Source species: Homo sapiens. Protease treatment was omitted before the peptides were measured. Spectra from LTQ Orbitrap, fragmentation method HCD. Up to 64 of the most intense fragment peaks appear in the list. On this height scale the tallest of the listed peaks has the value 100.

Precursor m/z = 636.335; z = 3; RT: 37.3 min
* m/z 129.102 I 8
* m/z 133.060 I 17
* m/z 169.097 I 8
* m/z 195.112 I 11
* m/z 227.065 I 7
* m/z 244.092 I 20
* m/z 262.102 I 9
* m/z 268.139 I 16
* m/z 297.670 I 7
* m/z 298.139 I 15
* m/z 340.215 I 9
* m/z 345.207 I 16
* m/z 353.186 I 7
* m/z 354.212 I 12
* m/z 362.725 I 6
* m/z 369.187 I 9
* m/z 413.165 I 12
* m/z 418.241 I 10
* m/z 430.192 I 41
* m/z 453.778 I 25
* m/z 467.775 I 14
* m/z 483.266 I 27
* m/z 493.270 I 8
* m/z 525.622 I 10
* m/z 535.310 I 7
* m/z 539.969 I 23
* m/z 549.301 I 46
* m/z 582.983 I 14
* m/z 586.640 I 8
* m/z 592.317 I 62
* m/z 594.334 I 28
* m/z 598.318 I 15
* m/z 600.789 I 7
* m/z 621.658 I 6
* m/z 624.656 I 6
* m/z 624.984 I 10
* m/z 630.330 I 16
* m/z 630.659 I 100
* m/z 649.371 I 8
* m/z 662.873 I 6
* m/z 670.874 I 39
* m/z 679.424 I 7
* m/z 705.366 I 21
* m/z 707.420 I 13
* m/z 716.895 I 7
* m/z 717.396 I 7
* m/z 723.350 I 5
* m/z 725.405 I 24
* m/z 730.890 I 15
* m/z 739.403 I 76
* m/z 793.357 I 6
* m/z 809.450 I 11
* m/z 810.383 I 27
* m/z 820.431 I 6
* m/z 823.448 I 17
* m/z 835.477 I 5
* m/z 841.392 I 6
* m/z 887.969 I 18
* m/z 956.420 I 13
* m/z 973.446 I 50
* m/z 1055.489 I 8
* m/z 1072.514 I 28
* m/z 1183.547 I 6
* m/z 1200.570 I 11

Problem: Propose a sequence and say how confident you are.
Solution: [Gln->pyro-Glu]-QRTPKIQVYSRHPAEN, 99%

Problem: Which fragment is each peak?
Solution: y1 133.06 | internal PA 169.10 | y2-18 244.09 | y2 262.10 | b2 268.14 | b5^2 297.67 | internal PAE 298.14 | b6-18^2 345.21 | b6^2 354.21 | b3 369.19 | y4-17 413.17 | b7^2 418.24 | y4 430.19 | b8^2 467.78 | b5 594.33 | y10^2 600.79 | parent-18^3 630.33 | parent-17^3 630.66 | b11^2 670.87 | a6 679.42 | b6 707.42 | y6 723.35 | b12-17^2 730.89 | b12^2 739.40 | y7-17 793.36 | y7 810.38 | y14^2 820.43 | b14^2 823.45 | b7 835.48 | b15^2 887.97 | y8-17 956.42 | y8 973.45 | y9-17 1055.49 | y9 1072.51 | y10-17 1183.55 | y10 1200.57

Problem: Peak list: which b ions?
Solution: b2, b3, b5, b6, b7, b8, b11, b12, b14 and b15.